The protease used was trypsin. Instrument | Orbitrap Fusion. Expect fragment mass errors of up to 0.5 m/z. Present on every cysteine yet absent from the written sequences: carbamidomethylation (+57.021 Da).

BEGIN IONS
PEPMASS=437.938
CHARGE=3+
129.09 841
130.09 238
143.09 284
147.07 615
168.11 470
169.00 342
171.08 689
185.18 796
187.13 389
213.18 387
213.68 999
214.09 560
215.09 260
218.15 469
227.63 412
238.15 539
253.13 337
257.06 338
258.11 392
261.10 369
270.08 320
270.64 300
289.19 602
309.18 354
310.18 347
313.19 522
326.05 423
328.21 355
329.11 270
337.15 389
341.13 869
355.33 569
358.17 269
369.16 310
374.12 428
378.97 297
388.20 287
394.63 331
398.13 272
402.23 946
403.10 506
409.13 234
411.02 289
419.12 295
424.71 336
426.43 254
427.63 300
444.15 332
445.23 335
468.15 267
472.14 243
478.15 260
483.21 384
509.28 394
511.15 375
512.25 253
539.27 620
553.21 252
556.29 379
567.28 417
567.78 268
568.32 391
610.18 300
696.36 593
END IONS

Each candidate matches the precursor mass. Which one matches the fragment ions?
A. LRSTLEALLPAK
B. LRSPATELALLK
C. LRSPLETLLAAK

C

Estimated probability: 0.99
What each peak is: 129.09 [y1-H2O], 147.07 [y1], 218.15 [y2], 270.08 [b2], 289.19 [y3], 309.18 [y6²⁺], 402.23 [y4], 478.15 [y9²⁺], 567.28 [b5], 696.36 [b6]